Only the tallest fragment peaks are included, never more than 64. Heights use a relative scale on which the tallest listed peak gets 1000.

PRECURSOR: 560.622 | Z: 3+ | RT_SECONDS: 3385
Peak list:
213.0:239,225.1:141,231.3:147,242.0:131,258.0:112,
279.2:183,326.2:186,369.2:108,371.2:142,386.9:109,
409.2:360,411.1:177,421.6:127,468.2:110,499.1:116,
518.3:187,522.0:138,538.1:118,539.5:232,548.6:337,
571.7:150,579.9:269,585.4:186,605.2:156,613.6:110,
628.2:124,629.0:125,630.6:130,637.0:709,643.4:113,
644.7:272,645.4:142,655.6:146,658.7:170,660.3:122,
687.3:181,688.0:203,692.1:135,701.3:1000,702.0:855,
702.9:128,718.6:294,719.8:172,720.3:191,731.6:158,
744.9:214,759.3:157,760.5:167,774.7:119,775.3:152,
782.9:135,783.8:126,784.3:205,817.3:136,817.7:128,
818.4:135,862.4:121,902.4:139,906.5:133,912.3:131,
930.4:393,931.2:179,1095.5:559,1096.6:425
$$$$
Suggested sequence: IKETLPSDHHWGLF
Assignment confidence: 99%
PTMs: none | Formula: C79H114N20O21 | Calculated mass: 1678.8467 Da | Intensity explained: 26% | Bonds covered: 5 of 13 | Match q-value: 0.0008 | Source protein: Serine/threonine-protein kinase VIK (VIK, Q9XI87) | Location: 423-436 | Organism: Arabidopsis thaliana | Specificity: one end was not made by the enzyme
Peak annotations: [(279.2, "y2"), (1095.5, "y9"), (548.6, "y9^2"), (655.6, "y11^2"), (784.3, "y13^2"), (371.2, "b3"), (585.4, "b5"), (579.9, "b10^2"), (701.3, "b12^2"), (1096.6, "y9+i")]

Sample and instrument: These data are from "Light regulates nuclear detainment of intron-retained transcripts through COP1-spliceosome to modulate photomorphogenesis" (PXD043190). The sample was obtained from Arabidopsis thaliana. Sample details: genotype: DCS6 overexpression (YFP tag); treatment: immunoprecipitation bait DCS6 (YFP tag). Cleavage enzyme: trypsin. Peptides were fragmented with HCD and the spectra were recorded on Orbitrap Fusion. Fragment m/z values are accurate only to about 0.5.